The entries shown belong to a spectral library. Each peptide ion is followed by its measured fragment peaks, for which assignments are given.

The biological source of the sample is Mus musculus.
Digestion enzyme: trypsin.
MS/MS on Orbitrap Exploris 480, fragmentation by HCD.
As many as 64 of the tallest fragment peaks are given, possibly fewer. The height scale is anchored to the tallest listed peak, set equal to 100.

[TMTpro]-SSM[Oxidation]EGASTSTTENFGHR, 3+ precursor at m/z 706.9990
143.082 | 28
144.847 | 18
156.794 | 21
159.077 | 23 internal-AS
164.712 | 20
170.798 | 18
175.120 | 39 y1
222.465 | 21
240.099 | 28
290.372 | 23
304.658 | 35
313.661 | 29
337.179 | 43
346.183 | 30
365.691 | 22
369.201 | 31 y3
374.695 | 83
378.184 | 62
392.249 | 37 b1
397.689 | 44
406.695 | 62
430.707 | 28 y7²⁺
452.883 | 26
461.269 | 44 b2-H2O
461.307 | 29
479.281 | 88 b2
532.869 | 38
562.318 | 23 b3-CH4SO
623.102 | 38
626.316 | 77 b3
628.774 | 28
630.313 | 57 y5
675.784 | 22
677.354 | 41
685.295 | 30
698.366 | 36
748.383 | 39 b5-CH4SO
756.360 | 24
759.357 | 44 y6
763.660 | 23
812.383 | 78 b5
819.418 | 36 b6-CH4SO
860.403 | 97 y7
883.418 | 43 b6
961.453 | 79 y8
1048.485 | 100 y9
1056.239 | 23
1149.533 | 46 y10
1236.565 | 80 y11
1596.312 | 26
2045.587 | 23
2085.052 | 24
Est. probability: 0.99

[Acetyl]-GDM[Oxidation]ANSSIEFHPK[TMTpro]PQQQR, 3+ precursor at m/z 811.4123
171.078 | 5
175.120 | 20 y1
182.046 | 7
199.073 | 6
202.084 | 6 internal-NS
215.068 | 19 b2
230.172 | 9
257.142 | 6
263.071 | 23 internal-DM[Oxidation]
270.110 | 26
271.106 | 5
298.105 | 20 b3-CH4SO
305.217 | 6 tag ion
323.137 | 5
341.148 | 5
344.094 | 7 b3-H2O
362.104 | 76 b3
369.143 | 9 b4-CH4SO
388.291 | 9
414.181 | 8 internal-EFH
417.201 | 5 internal-SSIE
433.141 | 16 b4
461.307 | 14
483.186 | 14 b5-CH4SO
530.366 | 8 internal-PK[TMTpro]
545.333 | 7
547.186 | 9 b5
570.221 | 7 b6-CH4SO
593.359 | 100 y7²⁺
634.217 | 11 b6
639.325 | 9 y5-NH3
649.414 | 5
656.351 | 71 y5
661.888 | 26 y8²⁺
662.389 | 28 y8²⁺ M+1
735.424 | 12 y9²⁺
735.924 | 15 y9²⁺ M+1
791.443 | 5
799.944 | 14 y10²⁺
800.446 | 18 y10²⁺ M+1
803.420 | 33
856.989 | 5
857.491 | 7
900.002 | 8 y12²⁺
900.504 | 21
935.018 | 5
935.510 | 7
943.522 | 9 y13²⁺
944.021 | 16 y13²⁺ M+1
992.533 | 11
1000.543 | 7 y14²⁺
1001.043 | 18
1028.580 | 7
1029.586 | 16
1030.589 | 20
1036.062 | 8 y15²⁺
1036.562 | 13 y15²⁺ M+1
1167.652 | 5
1185.710 | 64 y7
1322.767 | 13 y8
1450.714 | 5
1470.844 | 6
1731.917 | 7
1845.965 | 6
Est. probability: 0.99